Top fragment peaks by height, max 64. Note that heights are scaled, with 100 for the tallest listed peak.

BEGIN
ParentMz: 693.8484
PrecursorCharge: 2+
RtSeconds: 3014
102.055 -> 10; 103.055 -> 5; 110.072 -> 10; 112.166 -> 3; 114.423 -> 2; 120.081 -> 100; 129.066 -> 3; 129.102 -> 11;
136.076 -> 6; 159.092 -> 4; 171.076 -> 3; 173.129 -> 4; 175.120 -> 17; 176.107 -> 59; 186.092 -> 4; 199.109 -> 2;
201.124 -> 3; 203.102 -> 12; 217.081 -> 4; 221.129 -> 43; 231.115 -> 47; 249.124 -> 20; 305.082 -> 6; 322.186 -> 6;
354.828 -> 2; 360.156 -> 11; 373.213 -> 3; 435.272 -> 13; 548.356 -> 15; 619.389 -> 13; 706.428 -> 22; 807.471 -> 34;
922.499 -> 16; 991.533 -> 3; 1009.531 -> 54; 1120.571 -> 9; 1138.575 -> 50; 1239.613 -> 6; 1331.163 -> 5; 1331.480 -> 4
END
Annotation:
- 175.12: y1
- 322.19: y2
- 435.27: y3
- 548.36: y4
- 619.39: y5
- 706.43: y6
- 807.47: y7
- 922.50: y8
- 1009.53: y9
- 1138.58: y10
- 1239.61: y11
- 249.12: b2
- 1120.57: y10-H2O
- 231.12: b2-H2O
- 360.16: b3-H2O
- 221.13: a2
- 217.08: internal ES
- 102.06: immonium E
- 120.08: immonium F
ID: FTESDTSALLFR (confidence 0.99)
Elemental formula: C62H95N15O21
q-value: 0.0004
From protein: PLP-dependent transferase (SMACR_08048, A0A8S8ZRG2)
Protein positions: 108-119
Taxon: Sordaria macrospora
Neutral mass: 1385.682 Da

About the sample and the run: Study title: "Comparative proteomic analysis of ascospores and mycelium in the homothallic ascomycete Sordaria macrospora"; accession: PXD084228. In terms of species, the sample is from Sordaria macrospora. Conditions of this sample: genotype: wild type; medium: SWG medium. Proteins were cut into peptides with trypsin. Mass spectrometer Q Exactive HF, fragmentation HCD.